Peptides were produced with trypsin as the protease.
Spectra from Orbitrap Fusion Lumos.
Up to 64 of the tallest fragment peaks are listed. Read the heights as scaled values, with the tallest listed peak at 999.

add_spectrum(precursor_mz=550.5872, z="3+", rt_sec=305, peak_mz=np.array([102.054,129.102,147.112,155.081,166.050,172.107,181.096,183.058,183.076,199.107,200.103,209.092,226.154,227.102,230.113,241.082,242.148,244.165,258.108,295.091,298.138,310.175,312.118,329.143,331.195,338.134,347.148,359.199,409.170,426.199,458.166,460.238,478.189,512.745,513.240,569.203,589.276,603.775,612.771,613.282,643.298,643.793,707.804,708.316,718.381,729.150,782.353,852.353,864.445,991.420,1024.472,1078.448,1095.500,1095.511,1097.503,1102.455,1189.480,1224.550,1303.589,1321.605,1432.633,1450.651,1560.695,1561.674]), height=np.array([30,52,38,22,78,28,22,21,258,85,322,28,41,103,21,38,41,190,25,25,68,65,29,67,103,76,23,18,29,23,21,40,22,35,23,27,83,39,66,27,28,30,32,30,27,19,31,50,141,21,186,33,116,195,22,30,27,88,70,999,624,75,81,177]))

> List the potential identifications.
AQEPEAC[+57.0215]FKEESPK
Estimated confidence: very strong

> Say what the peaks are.
102.054 imm E
129.102 y1-H2O
147.112 y1
172.107 a2
183.076 b2-NH3
199.107 int. EP-CO
200.103 b2
209.092 int. EP-H2O
226.154 y2-H2O
227.102 int. EP
230.113 int. QE-CO
244.165 y2
258.108 int. QE
298.138 int. PEA
312.118 b3-NH3
329.143 b3
331.195 y3
409.170 b4-NH3
426.199 b4
458.166 int. PEAC[+57.0215]
460.238 y4
512.745 y8++
589.276 y5
603.775 y10-H2O++
612.771 y10++
864.445 y7
1024.472 y8
1095.511 y9
1224.550 y10
1303.589 y11-H2O
1321.605 y11
1432.633 y12-H2O
1450.651 y12
1560.695 y13-H2O
1561.674 y13-NH3